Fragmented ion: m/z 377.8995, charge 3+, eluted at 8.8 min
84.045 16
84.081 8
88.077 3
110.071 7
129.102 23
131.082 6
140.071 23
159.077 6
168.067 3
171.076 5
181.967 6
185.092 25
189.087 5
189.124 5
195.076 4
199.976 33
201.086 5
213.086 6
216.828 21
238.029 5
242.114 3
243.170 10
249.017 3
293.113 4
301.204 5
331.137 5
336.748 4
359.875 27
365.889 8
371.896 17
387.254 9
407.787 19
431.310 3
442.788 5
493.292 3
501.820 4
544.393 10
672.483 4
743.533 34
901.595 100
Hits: {"ETSAAKLKRK": "99%"}
PTMs: none; Theoretical neutral mass: 1130.6772 Da; Matched intensity: 57%; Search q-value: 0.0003
Matched peaks:
  84.045 immonium E-18
  84.081 immonium K-17
  129.102 y1-18
  131.082 int SA-28
  159.077 int SA
  171.076 int TS-18
  189.087 int TS
  213.086 b2-18
  301.204 y8(3+)
  336.748 y5(2+)
  371.896 p-18(3+)
  407.787 y7(2+)
  431.310 y3
  442.788 y8-17(2+)
  493.292 b9(2+)
  501.820 y9(2+)
  544.393 y4
  672.483 y5
  743.533 y6
  901.595 y8

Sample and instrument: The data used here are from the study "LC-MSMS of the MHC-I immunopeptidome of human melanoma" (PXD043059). The sample derives from Homo sapiens. Sample conditions: extract: MHC class I immunoprecipitated peptides. No protease step here; the peptides were measured undigested. These spectra were measured on orbitrap.